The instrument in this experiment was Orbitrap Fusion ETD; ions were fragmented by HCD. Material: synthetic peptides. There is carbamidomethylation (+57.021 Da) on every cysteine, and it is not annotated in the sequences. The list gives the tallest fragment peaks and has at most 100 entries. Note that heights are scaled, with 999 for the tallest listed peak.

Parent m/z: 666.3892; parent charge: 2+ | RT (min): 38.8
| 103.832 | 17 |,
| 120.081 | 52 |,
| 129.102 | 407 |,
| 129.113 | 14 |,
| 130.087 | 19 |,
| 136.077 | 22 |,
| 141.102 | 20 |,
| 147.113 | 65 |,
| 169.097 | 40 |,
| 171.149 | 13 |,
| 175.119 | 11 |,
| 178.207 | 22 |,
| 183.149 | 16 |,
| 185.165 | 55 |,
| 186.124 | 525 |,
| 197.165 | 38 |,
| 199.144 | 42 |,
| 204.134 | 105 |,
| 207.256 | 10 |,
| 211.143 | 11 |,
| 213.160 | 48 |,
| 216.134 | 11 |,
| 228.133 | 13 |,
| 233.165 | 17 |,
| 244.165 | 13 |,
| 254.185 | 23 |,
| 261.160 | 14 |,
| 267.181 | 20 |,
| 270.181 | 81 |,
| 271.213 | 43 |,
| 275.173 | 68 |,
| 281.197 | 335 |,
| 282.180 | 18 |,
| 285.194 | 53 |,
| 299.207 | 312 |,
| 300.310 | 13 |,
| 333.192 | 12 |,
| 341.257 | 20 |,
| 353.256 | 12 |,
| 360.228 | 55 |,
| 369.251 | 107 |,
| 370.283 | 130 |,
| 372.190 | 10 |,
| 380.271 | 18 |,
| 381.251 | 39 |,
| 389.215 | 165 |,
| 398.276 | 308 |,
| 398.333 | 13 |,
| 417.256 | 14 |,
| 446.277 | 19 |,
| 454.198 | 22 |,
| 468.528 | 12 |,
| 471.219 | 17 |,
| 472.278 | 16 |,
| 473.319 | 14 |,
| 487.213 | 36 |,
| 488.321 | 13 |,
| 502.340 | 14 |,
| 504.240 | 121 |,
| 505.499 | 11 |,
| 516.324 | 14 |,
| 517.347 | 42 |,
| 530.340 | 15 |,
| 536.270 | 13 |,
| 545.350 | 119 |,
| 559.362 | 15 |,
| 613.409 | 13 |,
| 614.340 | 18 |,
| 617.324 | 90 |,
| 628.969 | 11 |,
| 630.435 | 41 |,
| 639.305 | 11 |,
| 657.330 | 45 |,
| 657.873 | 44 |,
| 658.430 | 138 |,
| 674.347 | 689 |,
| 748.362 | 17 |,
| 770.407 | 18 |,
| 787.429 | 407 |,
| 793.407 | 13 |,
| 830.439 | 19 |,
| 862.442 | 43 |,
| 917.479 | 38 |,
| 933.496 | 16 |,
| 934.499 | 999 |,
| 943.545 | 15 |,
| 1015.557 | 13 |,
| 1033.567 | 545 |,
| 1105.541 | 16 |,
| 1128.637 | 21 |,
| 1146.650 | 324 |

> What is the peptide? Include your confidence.
1. GKLVFLGLDNAGK	0.99

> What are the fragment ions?
147.113 [y1 +K]; 204.134 [y2 +G]; 275.173 [y3 +A]; 389.215 [y4 +N]; 504.240 [y5 +D]; 617.324 [y6 +L]; 674.347 [y7 +G]; 787.429 [y8 +L]; 934.499 [y9 +F]; 1033.567 [y10 +V]; 1146.650 [y11 +L]; 186.124 [b2 +GK]; 299.207 [b3 +L]; 398.276 [b4 +V]; 545.350 [b5 +F]; 658.430 [b6 +L]; 472.278 [b9²⁺ +GLD]; 1128.637 [b11 +NA]; 129.102 [y1-H2O]; 130.087 [y1-NH3]; 372.190 [y4-NH3]; 487.213 [y5-NH3]; 770.407 [y8-NH3]; 917.479 [y9-NH3]; 1015.557 [y10-H2O]; 169.097 [b2-NH3]; 281.197 [b3-H2O]; 282.180 [b3-NH3]; 380.271 [b4-H2O]; 381.251 [b4-NH3]; 271.213 [a3]; 370.283 [a4]; 517.347 [a5]; 630.435 [a6]; 657.873 [prec-NH3²⁺]; 185.165 [int. LV-CO]; 213.160 [int. LV]; 233.165 [int. FL-CO]; 261.160 [int. FL]; 341.257 [int. KLV]; 360.228 [int. LVF]; 417.256 [int. VFLG]; 473.319 [int. LVFL]; 488.321 [int. KLVF]; 120.081 [imm(F)]